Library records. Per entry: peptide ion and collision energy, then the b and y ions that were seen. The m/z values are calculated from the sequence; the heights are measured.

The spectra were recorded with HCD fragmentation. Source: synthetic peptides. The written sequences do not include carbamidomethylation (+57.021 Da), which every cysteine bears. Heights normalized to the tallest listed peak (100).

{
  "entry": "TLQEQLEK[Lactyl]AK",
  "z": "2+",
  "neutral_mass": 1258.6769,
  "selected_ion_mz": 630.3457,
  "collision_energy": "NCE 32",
  "ms2": [[917.494, 100, "y7"], [215.139, 86, "b2"], [1045.552, 85, "y8"], [547.309, 71, "y4"], [418.266, 68, "y3"], [660.393, 61, "y5"], [788.451, 52, "y6"], [147.113, 41, "y1"], [218.150, 37, "y2"], [343.198, 28, "b3"], [523.280, 20, "y8^2+"], [472.240, 13, "b4"], [394.729, 4, "y6^2+"], [600.299, 4, "b5"], [579.822, 3, "y9^2+"], [713.383, 3, "b6"], [842.425, 3, "b7"], [1113.579, 1, "b9"], [521.774, 1, "b8^2+"], [1158.636, 1, "y9"]]
}

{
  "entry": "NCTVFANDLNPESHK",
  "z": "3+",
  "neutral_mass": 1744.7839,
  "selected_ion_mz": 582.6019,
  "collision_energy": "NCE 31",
  "ms2": [[597.299, 100, "y5"], [275.081, 57, "b2"], [147.113, 54, "y1"], [711.342, 53, "y6"], [371.204, 48, "y3"], [299.153, 36, "y5^2+"], [1053.496, 24, "y9"], [376.129, 21, "b3"], [636.304, 16, "y11^2+"], [475.197, 14, "b4"], [824.426, 13, "y7"], [939.453, 12, "y8"], [1124.533, 11, "y10"], [736.362, 10, "y13^2+"], [500.246, 10, "y4"], [562.770, 10, "y10^2+"], [622.265, 7, "b5"], [922.372, 6, "b8"], [1271.601, 6, "y11"], [816.378, 5, "y14^2+"], [356.175, 5, "y6^2+"], [412.717, 4, "y7^2+"]]
}

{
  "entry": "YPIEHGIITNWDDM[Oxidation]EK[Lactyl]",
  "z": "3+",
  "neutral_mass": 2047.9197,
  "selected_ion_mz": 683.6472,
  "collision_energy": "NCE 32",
  "ms2": [[725.266, 100, "y5"], [911.345, 86, "y6"], [610.239, 58, "y4"], [923.499, 48, "b8"], [943.435, 39, "y15^2+"], [1025.388, 36, "y7"], [261.123, 34, "b2"], [1126.436, 32, "y8"], [110.071, 26, "y1^2+"], [894.909, 24, "y14^2+"], [503.250, 16, "b4"], [569.798, 16, "b10^2+"], [462.253, 16, "b8^2+"], [1138.589, 11, "b10"], [662.838, 9, "b11^2+"], [1024.546, 8, "b9"], [838.367, 8, "y13^2+"], [512.777, 7, "b9^2+"], [456.176, 7, "y6^2+"], [363.137, 7, "y5^2+"], [773.846, 6, "y12^2+"], [513.198, 3, "y7^2+"], [495.212, 2, "y3"], [697.330, 1, "b6"], [705.316, 1, "y11^2+"], [1546.684, 1, "y12"], [1554.722, 1, "b13"], [640.309, 1, "b5"]]
}

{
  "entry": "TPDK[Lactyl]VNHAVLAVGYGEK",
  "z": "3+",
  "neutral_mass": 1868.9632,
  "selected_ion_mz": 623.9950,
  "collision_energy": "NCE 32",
  "ms2": [[836.439, 100, "y15^2+"], [836.451, 100, "y8"], [935.520, 69, "y9"], [432.714, 49, "b7^2+"], [147.113, 49, "y1"], [468.233, 46, "b8^2+"], [553.262, 38, "y5"], [723.367, 32, "y7"], [727.362, 20, "b6"], [652.330, 18, "y6"], [1006.557, 16, "y10"], [496.240, 16, "y4"], [517.767, 15, "b9^2+"], [333.177, 15, "y3"], [572.311, 14, "y11^2+"], [199.108, 11, "b2"], [276.155, 10, "y2"], [884.965, 10, "y16^2+"], [314.135, 9, "b3"], [362.187, 8, "y7^2+"], [609.828, 7, "b11^2+"], [613.319, 4, "b5"], [629.333, 3, "y12^2+"], [514.251, 3, "b4"], [864.421, 3, "b7"], [364.185, 3, "b6^2+"], [1218.648, 2, "b11"], [1257.659, 2, "y12"], [1356.727, 2, "y13"], [1143.616, 2, "y11"], [1374.738, 1, "b13"], [778.925, 1, "y14^2+"], [678.867, 1, "y13^2+"], [659.362, 1, "b12^2+"], [1034.526, 1, "b9"]]
}

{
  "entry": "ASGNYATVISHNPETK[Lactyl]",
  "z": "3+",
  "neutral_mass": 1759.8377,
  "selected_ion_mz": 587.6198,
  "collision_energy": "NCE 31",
  "ms2": [[801.892, 100, "y14^2+"], [159.076, 96, "b2"], [997.495, 82, "y8"], [110.071, 81, "y1^2+"], [546.277, 71, "y4"], [884.411, 65, "y7"], [716.359, 61, "y12^2+"], [1197.611, 46, "y10"], [660.320, 33, "y5"], [599.309, 33, "y10^2+"], [845.408, 31, "y15^2+"], [797.379, 30, "y6"], [634.828, 22, "y11^2+"], [399.193, 20, "y6^2+"], [330.141, 20, "b4"], [548.785, 17, "y9^2+"], [1096.563, 17, "y9"], [499.251, 14, "y8^2+"], [442.709, 14, "y7^2+"], [877.441, 10, "b9"], [493.204, 9, "b5"], [219.134, 7, "y1"], [449.224, 6, "y3"], [1268.648, 5, "y11"], [216.098, 5, "b3"], [721.339, 4, "b14^2+"]]
}

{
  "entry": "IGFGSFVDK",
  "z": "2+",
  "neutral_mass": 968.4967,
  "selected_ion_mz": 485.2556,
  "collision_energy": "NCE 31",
  "ms2": [[652.330, 100, "y6"], [856.420, 97, "y8"], [171.113, 62, "b2"], [262.140, 34, "y2"], [799.398, 31, "y7"], [147.113, 26, "y1"], [595.309, 22, "y5"], [508.277, 22, "y4"]]
}

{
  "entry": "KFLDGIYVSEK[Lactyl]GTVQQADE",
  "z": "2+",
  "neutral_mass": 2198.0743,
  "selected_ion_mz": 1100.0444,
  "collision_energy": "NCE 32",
  "ms2": [[936.519, 100, "b8"], [674.387, 58, "b6"], [590.242, 41, "y5"], [263.087, 35, "y2"], [837.451, 32, "b7"], [462.183, 32, "y4"], [1047.495, 29, "y9"], [1152.594, 26, "b10"], [1609.847, 26, "b14"], [334.124, 24, "y3"], [504.282, 19, "b4"], [148.060, 14, "y1"], [389.255, 14, "b3"], [689.310, 13, "y6"], [933.486, 12, "b16^2+"], [1510.779, 11, "b13"], [1737.906, 10, "b15"], [1023.551, 9, "b9"], [847.379, 9, "y8"], [1263.570, 8, "y11"], [1352.710, 7, "b11"], [969.004, 7, "b17^2+"], [869.457, 5, "b15^2+"], [676.858, 3, "b11^2+"], [962.463, 3, "y17^2+"], [561.303, 2, "b5"], [1026.518, 2, "b18^2+"], [755.893, 1, "b13^2+"]]
}

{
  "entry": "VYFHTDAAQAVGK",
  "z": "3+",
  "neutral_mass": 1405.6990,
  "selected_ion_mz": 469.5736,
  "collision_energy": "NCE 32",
  "ms2": [[147.113, 100, "y1"], [204.134, 66, "y2"], [860.447, 48, "y9"], [499.257, 47, "y10^2+"], [374.240, 39, "y4"], [303.203, 26, "y3"], [654.323, 23, "y12^2+"], [547.266, 22, "b4"], [759.400, 20, "y8"], [572.791, 19, "y11^2+"], [502.298, 16, "y5"], [263.139, 12, "b2"], [834.378, 11, "b7"], [644.373, 9, "y7"], [763.341, 8, "b6"], [573.336, 6, "y6"], [382.174, 5, "b6^2+"], [997.506, 4, "y10"], [1104.511, 4, "b10"], [648.314, 3, "b5"], [905.415, 3, "b8"], [453.211, 3, "b8^2+"], [417.693, 2, "b7^2+"], [152.105, 2, "y3^2+"], [517.241, 1, "b9^2+"]]
}

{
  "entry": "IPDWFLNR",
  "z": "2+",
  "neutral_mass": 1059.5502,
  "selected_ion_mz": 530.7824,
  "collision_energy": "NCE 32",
  "ms2": [[474.240, 100, "y7^2+"], [850.421, 95, "y6"], [735.394, 83, "y5"], [549.314, 52, "y4"], [947.473, 52, "y7"], [402.246, 26, "y3"], [175.119, 15, "y1"], [289.162, 10, "y2"], [211.144, 9, "b2"], [326.171, 4, "b3"], [659.319, 2, "b5"], [512.250, 2, "b4"], [368.200, 1, "y5^2+"], [886.446, 1, "b7"], [772.403, 1, "b6"]]
}

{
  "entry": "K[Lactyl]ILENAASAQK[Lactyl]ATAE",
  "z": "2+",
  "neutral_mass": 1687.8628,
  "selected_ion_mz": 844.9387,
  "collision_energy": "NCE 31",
  "ms2": [[219.098, 100, "y2"], [649.851, 64, "b11^2+"], [148.060, 57, "y1"], [427.292, 55, "b3"], [314.207, 54, "b2"], [320.145, 49, "y3"], [1098.579, 39, "b10"], [391.182, 30, "y4"], [970.520, 27, "b9"], [812.451, 25, "b7"], [741.414, 20, "b6"], [591.298, 17, "y5"], [556.334, 16, "b4"], [790.394, 12, "y7"], [670.377, 11, "b5"], [450.245, 8, "b8^2+"], [899.483, 7, "b8"], [719.357, 3, "y6"], [685.370, 2, "b12^2+"], [485.764, 1, "b9^2+"]]
}

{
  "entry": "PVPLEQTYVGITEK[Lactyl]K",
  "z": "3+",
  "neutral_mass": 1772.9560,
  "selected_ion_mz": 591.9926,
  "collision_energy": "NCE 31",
  "ms2": [[747.425, 100, "y6"], [347.229, 79, "y2"], [197.128, 53, "b2"], [577.319, 43, "y4"], [147.113, 25, "y1"], [765.414, 18, "b7"], [664.366, 18, "b6"], [690.403, 16, "y5"], [846.493, 15, "y7"], [476.271, 14, "y3"], [294.181, 10, "b3"], [789.425, 7, "y13^2+"], [1110.604, 5, "y9"], [1009.556, 4, "y8"], [505.282, 4, "y8^2+"], [423.750, 3, "y7^2+"], [1238.663, 3, "y10"], [928.477, 2, "b8"], [536.308, 2, "b5"], [407.265, 2, "b4"]]
}

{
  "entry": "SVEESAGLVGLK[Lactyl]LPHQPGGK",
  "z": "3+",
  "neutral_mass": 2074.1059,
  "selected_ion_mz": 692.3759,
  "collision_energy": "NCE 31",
  "ms2": [[720.379, 100, "y7"], [187.108, 73, "b2"], [358.208, 51, "y4"], [833.463, 34, "y8"], [147.113, 29, "y1"], [1203.684, 28, "y11"], [1033.579, 21, "y9"], [602.346, 18, "y11^2+"], [1302.753, 17, "y12"], [623.326, 15, "y6"], [316.150, 12, "b3"], [936.497, 11, "b18^2+"], [772.451, 10, "y15^2+"], [651.880, 8, "y12^2+"], [204.134, 7, "y2"], [736.933, 7, "y14^2+"], [486.267, 6, "y5"], [795.430, 5, "b15^2+"], [815.967, 5, "y16^2+"], [360.693, 4, "y7^2+"], [532.225, 2, "b5"], [1146.663, 1, "y10"], [573.835, 1, "y10^2+"], [603.262, 1, "b6"]]
}

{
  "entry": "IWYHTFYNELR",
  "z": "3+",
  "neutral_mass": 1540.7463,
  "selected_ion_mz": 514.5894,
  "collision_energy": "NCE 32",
  "ms2": [[531.289, 100, "y4"], [175.119, 67, "y1"], [694.352, 67, "y5"], [288.203, 58, "y2"], [942.468, 24, "y7"], [841.420, 21, "y6"], [540.267, 15, "y8^2+"], [417.246, 12, "y3"], [600.293, 12, "b4"], [300.171, 7, "b2"], [347.680, 5, "y5^2+"], [684.325, 3, "b10^2+"], [421.214, 2, "y6^2+"], [1079.527, 1, "y8"], [563.261, 1, "b8^2+"], [209.126, 1, "y3^2+"], [463.234, 1, "b3"]]
}